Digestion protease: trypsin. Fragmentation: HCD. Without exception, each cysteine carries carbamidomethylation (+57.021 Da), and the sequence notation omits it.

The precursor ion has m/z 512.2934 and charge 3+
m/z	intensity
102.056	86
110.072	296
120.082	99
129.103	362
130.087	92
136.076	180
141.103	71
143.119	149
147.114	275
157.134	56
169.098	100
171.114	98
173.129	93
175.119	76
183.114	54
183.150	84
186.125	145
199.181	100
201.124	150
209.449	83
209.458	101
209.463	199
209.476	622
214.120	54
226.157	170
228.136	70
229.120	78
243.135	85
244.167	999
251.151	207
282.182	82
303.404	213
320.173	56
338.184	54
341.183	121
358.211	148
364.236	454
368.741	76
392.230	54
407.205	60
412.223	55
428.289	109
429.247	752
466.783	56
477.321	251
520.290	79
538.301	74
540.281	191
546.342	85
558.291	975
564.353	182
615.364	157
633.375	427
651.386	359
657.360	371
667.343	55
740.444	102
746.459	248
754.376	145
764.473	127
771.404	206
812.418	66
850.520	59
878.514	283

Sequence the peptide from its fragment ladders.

Precursor m/z 512.2934 at 3+ works out to 1533.858 Da neutral mass.

From the C-terminus, the y series, with water plus one proton (19.018) as its origin:
y1 147.114: +128.096 = K
y2 244.167: +97.053 = P
y3 358.211: +114.044 = N
y4 429.247: +71.036 = A
y5 558.291: +129.044 = E
y6 657.360: +99.069 = V
y7 771.404: +114.044 = N
The last y ion falls 763.46 short of MH+, which corresponds to an unresolved gap

b series | from N-terminus | start H+ (1.007):
b ion 364.236: +363.229 = an unresolved gap
b ion 477.321: +113.085 = L/I
b ion 564.353: +87.032 = S
b ion 651.386: +87.033 = S
b ion 764.473: +113.087 = L/I
b ion 878.514: +114.041 = N

Sequence with mass gaps: [363.229]LSSLNVEANPK. Read L as L or I.

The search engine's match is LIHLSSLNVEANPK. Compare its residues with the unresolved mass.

The gap of 363.229 is LIH, calculated 363.227.
Calculated mass 1533.851 Da; observed 1533.858 Da.

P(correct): 99%
Annotation: y2 244.167 | y5 558.291 | y4 429.247 | b3 364.236 | b6-H2O 633.375 | y6 657.360 | y1-H2O 129.103 | b6 651.386 | imm(H) 110.072 | b8 878.514 | y1 147.114 | b4 477.321 | b7-H2O 746.459 | int. IH 251.151 | y7 771.404 | y5-H2O 540.281 | b5 564.353 | y2-H2O 226.157 | int. LS 201.124 | y3 358.211 | y7-NH3 754.376 | int. NV-CO 186.125 | b7 764.473 | y3-NH3 341.183 | a2 199.181 | int. LS-CO 173.129 | y1-NH3 130.087 | imm(E) 102.056 | b5-H2O 546.342 | int. VE 229.120 | int. LN 228.136 | a8 850.520 | int. HLS-H2O 320.173 | y4-NH3 412.223 | int. LS-H2O 183.114 | int. NV 214.120 | int. HLS 338.184